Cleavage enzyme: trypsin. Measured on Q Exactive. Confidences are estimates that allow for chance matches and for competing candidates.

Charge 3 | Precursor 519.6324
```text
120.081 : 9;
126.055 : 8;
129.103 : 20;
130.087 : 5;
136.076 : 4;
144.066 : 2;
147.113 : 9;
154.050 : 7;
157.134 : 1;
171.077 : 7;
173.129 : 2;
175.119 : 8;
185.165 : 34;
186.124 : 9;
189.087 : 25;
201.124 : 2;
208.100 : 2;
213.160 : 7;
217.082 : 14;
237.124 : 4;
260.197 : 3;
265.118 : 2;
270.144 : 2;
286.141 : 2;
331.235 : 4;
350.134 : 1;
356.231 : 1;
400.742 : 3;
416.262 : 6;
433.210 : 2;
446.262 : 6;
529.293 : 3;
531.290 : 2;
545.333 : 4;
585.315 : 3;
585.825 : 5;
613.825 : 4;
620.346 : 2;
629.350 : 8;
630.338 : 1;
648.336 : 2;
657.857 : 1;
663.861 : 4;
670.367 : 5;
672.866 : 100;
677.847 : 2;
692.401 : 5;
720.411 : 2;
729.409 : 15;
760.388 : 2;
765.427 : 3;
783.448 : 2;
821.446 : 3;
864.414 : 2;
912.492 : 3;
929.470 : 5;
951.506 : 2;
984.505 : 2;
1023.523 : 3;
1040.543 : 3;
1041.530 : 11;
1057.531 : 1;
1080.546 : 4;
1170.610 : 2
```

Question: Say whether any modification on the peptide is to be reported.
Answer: Negative.

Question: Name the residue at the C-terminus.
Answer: Arginine, written R.

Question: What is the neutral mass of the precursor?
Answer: 1555.875 Da. Working: subtract the proton mass 1.00728 from the m/z, then multiply by 3.

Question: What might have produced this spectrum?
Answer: VISSIQELRDQLR (0.99)

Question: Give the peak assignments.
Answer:
- 173.129: IS-CO internal
- 175.119: y1
- 185.165: a2
- 201.124: IS internal
- 213.160: b2
- 400.742: y6(2+)
- 416.262: y3
- 529.293: y8(2+)
- 531.290: y4
- 620.346: y10-H2O(2+)
- 629.350: y10(2+)
- 663.861: y11-H2O(2+)
- 670.367: y5-NH3
- 672.866: y11(2+)
- 729.409: y12(2+)
- 783.448: y6-NH3
- 912.492: y7-NH3
- 1040.543: y8-NH3

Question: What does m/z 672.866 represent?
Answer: m/z 672.866 represents y11(2+), namely the last 11 residues (SSIQELRDQLR), charge 2+.

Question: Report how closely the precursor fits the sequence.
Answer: The calculated m/z equals 519.6300; accordingly, the error equals +4.6 ppm.

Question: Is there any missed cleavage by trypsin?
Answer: Yes, 1; the enzyme did not cut after R9.

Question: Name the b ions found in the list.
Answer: b2.